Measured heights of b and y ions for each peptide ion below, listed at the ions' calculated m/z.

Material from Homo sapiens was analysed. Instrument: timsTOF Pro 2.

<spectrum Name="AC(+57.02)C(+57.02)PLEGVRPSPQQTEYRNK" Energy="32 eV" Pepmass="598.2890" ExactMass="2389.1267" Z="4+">
<mass>232.075 355.185 392.106 405.709 580.320 582.294 709.363 801.921 810.410 830.432 894.953 938.469 951.495 1000.021 1066.528 1347.665</mass>
<I>61 45 42 35 36 58 19 29 35 51 100 59 50 33 8 30</I>
<assignment>"b2" "y5^2" "b3" "y6^2" "y4" "y9^2" "y5" "y13^2" "y6" "y14^2" "y15^2" "y7" "y16^2" "y17^2" "y8" "y11"</assignment>
</spectrum>

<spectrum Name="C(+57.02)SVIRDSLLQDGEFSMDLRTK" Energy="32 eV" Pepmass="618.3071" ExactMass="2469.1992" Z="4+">
<mass>248.070 248.160 259.176 347.138 366.179 382.210 404.262 409.695 425.726 460.222 466.237 499.260 517.346 522.779 563.782 586.808 592.292 632.373 644.322 649.806 672.832 713.835 731.350 737.354 763.413 770.377 818.383 826.919 850.445 854.404 870.435 931.467 997.514 1044.551 1126.556 1172.609 1183.578 1298.604 1344.658 1426.663 1473.700 1620.769</mass>
<I>21 19 20 13 22 17 21 20 41 4 30 42 20 36 14 8 27 10 21 100 38 38 7 11 51 31 42 9 80 15 13 84 7 23 14 11 10 11 14 23 6 8</I>
<assignment>"b2" "y2" "y4^2" "b3" "b6^2" "y6^2" "y3" "b7^2" "y7^2" "b4" "b8^2" "y8^2" "y4" "b9^2" "y9^2" "b10^2" "y10^2" "y5" "b11^2" "y11^2" "b12^2" "y12^2" "b6" "b13^2" "y6" "y13^2" "b7" "y14^2" "y7" "b15^2" "y15^2" "b8" "y8" "b9" "y9" "b10" "y10" "y11" "b12" "y12" "b13" "b14"</assignment>
</spectrum>

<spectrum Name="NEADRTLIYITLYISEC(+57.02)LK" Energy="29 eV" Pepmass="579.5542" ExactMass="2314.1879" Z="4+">
<mass>420.228 636.302 749.386 912.450 913.474 1076.537</mass>
<I>55 56 65 28 100 43</I>
<assignment>"y3" "y5" "y6" "y7" "b8" "b9"</assignment>
</spectrum>

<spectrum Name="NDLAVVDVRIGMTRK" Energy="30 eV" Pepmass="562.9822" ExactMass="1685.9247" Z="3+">
<mass>230.077 343.161 414.198 431.258 480.792 538.306 587.840 637.374 672.893 705.408 727.362 729.435 786.948 960.577</mass>
<I>22 7 43 22 37 19 23 89 100 12 14 97 23 11</I>
<assignment>"b2" "b3" "b4" "y7^2" "y8^2" "y9^2" "y10^2" "y11^2" "y12^2" "y6" "b7" "y13^2" "y14^2" "y8"</assignment>
</spectrum>

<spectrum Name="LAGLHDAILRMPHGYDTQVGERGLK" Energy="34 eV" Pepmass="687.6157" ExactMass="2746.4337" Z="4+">
<mass>355.234 473.319 494.283 551.796 596.337 602.362 607.320 659.383 713.393 758.452 880.949 886.510 904.525 922.465 931.473 987.558 995.502 1128.581 1197.111 1322.670</mass>
<I>62 58 59 83 83 61 100 39 57 63 77 45 69 89 71 68 28 54 7 55</I>
<assignment>"b4" "y4" "y9^2" "y10^2" "b11^2" "y5" "b6" "y6" "b13^2" "y7" "b16^2" "y8" "b9" "y16^2" "b17^2" "y9" "b18^2" "y20^2" "y21^2" "y12"</assignment>
</spectrum>

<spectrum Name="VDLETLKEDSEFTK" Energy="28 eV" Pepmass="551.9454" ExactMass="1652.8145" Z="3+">
<mass>457.229 599.304 611.304 663.825 720.367 726.330 777.880 799.456 855.373 1096.552</mass>
<I>64 66 100 37 44 89 97 79 98 69</I>
<assignment>"b4" "y10^2" "y5" "y11^2" "y12^2" "y6" "y13^2" "b7" "y7" "y9"</assignment>
</spectrum>